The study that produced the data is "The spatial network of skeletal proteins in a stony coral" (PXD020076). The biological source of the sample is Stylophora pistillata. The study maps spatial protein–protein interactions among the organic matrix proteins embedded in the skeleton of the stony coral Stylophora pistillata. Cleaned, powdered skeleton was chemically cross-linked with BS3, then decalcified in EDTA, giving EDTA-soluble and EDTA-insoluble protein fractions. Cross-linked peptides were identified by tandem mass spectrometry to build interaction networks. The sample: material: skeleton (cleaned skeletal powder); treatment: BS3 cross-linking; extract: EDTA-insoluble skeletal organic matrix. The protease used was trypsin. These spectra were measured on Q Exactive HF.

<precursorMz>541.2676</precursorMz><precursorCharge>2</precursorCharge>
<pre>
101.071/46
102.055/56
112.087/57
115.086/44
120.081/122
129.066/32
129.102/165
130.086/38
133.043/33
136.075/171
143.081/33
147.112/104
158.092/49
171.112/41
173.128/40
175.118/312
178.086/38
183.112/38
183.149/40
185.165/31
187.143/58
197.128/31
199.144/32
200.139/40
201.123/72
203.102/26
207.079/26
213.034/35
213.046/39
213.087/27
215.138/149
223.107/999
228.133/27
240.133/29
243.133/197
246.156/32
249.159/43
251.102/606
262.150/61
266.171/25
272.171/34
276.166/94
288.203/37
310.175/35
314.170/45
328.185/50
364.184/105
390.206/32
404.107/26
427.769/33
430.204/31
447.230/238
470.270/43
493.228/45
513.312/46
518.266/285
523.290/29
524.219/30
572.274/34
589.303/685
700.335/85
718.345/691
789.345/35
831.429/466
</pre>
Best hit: SYLQ(+0.98)AAGNTR
P(correct): 99%
Molecular formula: C45H72N14O17; Monoisotopic mass: 1080.5200 Da; Intensity explained: 76%; Backbone bonds with an ion: 8 of 9; Source protein: Inactive pancreatic lipase-related protein 1 (Pnliprp1, A0A2B4SNE4); Location: 169-178; Taxon: Stylophora pistillata; Order not shown by the fragments: S1-Y2
Marked peaks: 175.118 (y1), 276.166 (y2), 390.206 (y3), 447.230 (y4), 518.266 (y5), 589.303 (y6), 718.345 (y7), 831.429 (y8), 251.102 (b2), 364.184 (b3), 493.228 (b4), 158.092 (y1-NH3), 430.204 (y4-NH3), 572.274 (y6-NH3), 700.335 (y7-H2O), 789.345 (b8-NH3), 223.107 (a2), 101.071 (internal AG-CO), 115.086 (internal AA-CO), 129.066 (internal AG), 143.081 (internal AA), 215.138 (internal LQ(+0.98)-CO), 243.133 (internal LQ(+0.98)), 314.170 (internal LQ(+0.98)A), 112.087 (Imm-R-NH3), 136.075 (Imm-Y)